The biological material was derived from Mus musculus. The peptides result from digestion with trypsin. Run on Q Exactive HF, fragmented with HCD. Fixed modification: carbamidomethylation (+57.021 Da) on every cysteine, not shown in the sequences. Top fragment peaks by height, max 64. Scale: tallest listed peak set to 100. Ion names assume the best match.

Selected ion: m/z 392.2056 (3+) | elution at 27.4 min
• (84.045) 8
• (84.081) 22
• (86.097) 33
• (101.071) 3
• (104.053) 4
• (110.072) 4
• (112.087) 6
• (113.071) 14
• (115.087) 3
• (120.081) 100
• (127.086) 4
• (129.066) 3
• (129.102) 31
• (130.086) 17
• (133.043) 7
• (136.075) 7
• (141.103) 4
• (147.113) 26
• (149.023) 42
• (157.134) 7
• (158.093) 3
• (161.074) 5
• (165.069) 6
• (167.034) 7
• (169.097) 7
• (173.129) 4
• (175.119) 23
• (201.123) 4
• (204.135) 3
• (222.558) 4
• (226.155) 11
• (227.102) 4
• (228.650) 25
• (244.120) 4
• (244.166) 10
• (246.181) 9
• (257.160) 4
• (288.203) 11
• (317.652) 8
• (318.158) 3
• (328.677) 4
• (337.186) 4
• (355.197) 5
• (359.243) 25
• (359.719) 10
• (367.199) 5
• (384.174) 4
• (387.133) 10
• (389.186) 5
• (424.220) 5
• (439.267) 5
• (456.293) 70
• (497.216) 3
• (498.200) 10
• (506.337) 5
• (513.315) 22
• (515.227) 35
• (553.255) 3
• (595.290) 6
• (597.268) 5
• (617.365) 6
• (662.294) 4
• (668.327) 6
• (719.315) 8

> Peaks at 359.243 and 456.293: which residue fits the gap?
The interval measures 97.050 and matches proline (P), residue mass 97.053.

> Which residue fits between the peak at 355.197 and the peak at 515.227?
The match is cysteine (C) with carbamidomethylation: gap 160.030, residue mass 160.031.

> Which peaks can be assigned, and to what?
175.12 y1 +R | 288.20 y2 +L | 359.24 y3 +A | 456.29 y4 +P | 228.65 y4++ | 513.32 y5 +G | 257.16 y5++ | 226.16 b2 +KP | 355.20 b3 +E | 515.23 b4 +C | 662.29 b5 +F | 719.32 b6 +G | 158.09 y1-NH3 | 439.27 y4-NH3 | 337.19 b3-H2O | 169.10 b3-H2O++ | 497.22 b4-H2O | 498.20 b4-NH3 | 227.10 internal PE | 387.13 internal PEC | 84.05 E-H2O immonium | 84.08 K-NH3 immonium | 86.10 L/I immonium | 112.09 R-NH3 immonium | 120.08 F immonium | 133.04 C(cam) immonium

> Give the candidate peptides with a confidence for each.
KPECFGPALR
Estimated probability: 99%

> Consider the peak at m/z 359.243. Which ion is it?
m/z 359.243 is identified as y3, representing the last 3 residues (ALR), charge 1+.

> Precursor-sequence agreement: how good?
Against the calculated m/z of 392.2061, the error is -1.3 ppm.

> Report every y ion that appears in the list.
y1, y2, y3, y4 and y5.